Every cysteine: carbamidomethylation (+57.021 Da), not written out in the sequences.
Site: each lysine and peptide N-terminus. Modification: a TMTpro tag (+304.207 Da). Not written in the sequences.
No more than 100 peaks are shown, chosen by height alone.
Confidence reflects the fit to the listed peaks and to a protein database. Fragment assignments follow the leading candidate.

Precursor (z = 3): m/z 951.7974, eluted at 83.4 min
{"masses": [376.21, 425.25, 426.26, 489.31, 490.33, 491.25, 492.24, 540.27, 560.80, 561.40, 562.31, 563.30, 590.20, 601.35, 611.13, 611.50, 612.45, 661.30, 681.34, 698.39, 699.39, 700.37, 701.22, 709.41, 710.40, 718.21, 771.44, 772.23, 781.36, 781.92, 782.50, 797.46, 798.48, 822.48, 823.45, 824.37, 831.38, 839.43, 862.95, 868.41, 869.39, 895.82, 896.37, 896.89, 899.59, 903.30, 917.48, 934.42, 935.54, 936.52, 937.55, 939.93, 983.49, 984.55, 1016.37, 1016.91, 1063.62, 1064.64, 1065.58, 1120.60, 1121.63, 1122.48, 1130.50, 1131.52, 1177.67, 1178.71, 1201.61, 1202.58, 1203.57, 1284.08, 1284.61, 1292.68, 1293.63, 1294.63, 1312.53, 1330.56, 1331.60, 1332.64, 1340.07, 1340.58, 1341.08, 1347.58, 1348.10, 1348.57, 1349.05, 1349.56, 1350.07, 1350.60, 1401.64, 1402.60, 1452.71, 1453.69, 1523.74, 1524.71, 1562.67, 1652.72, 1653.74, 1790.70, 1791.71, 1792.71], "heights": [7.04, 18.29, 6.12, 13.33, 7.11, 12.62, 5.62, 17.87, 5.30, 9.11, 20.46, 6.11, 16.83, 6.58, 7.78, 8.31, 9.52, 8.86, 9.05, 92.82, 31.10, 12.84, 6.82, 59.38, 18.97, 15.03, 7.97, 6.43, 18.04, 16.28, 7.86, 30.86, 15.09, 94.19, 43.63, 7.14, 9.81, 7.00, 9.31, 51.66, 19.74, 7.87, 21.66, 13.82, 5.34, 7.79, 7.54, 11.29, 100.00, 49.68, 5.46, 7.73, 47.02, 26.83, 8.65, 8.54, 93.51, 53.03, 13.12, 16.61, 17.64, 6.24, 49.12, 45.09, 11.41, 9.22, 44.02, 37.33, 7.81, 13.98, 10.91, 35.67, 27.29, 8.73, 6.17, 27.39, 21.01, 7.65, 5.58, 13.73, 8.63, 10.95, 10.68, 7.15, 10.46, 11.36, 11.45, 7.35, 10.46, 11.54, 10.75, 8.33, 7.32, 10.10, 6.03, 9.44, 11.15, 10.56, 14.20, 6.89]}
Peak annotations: 425.25 [y3 +HIR]; 540.27 [y4 +D]; 698.39 [y6 +SA]; 797.46 [y7 +V]; 868.41 [y8 +A]; 983.49 [y9 +D]; 1130.50 [y10 +F]; 1201.61 [y11 +A]; 601.35 [y11^2+]; 1330.56 [y12 +E]; 1401.64 [y13 +A]; 781.36 [y14^2+ +C]; 1790.70 [y17 +GGD]; 896.37 [y17^2+]; 1016.37 [y19^2+ +LQ]; 491.25 [b2 +GE]; 562.31 [b3 +A]; 709.41 [b4 +F]; 822.48 [b5 +L]; 935.54 [b6 +L]; 1063.62 [b7 +Q]; 1120.60 [b8 +G]; 560.80 [b8^2+]; 1177.67 [b9 +G]; 1292.68 [b10 +D]; 1452.71 [b11 +C]; 1523.74 [b12 +A]; 1652.72 [b13 +E]; 1284.08 [b22^2+]; 1340.58 [b23^2+ +I]; 1312.53 [y12-H2O]; 917.48 [b6-H2O]; 681.34 [y6-NH3 or a4]; 426.26 [y3 isotope]; 563.30 [b3 isotope]; 699.39 [y6 isotope]; 710.40 [b4 isotope]; 798.48 [y7 isotope]; 823.45 [b5 isotope]; 869.39 [y8 isotope]; 936.52 [b6 isotope]; 984.55 [y9 isotope]; 1064.64 [b7 isotope]; 1178.71 [b9 isotope]; 1202.58 [y11 isotope]; 1293.63 [b10 isotope]; 1331.60 [y12 isotope]; 1453.69 [b11 isotope]; 1653.74 [b13 isotope]; 1791.71 [y17 isotope]
Assignment: GEAFLLQGGDCAEAFDAVSADHIR (99%)
Modifications: only the fixed ones; Molecular formula: C117[13C]7H190N32[15N]2O41S; Precursor error: -0.7 ppm; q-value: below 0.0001; Neutral mass: 2852.370 Da; Order taken from the database: G1-E2, S19-A20

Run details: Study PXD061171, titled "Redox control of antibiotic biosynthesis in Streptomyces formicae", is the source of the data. The sample analysed here came from Streptomyces formicae. Sample conditions: material: whole-cell biomass; medium: SFM agar; time: 5 days growth. Enzyme: trypsin. Measured on Orbitrap Eclipse (CID). Low-resolution MS/MS; allow 0.5 m/z on fragment masses.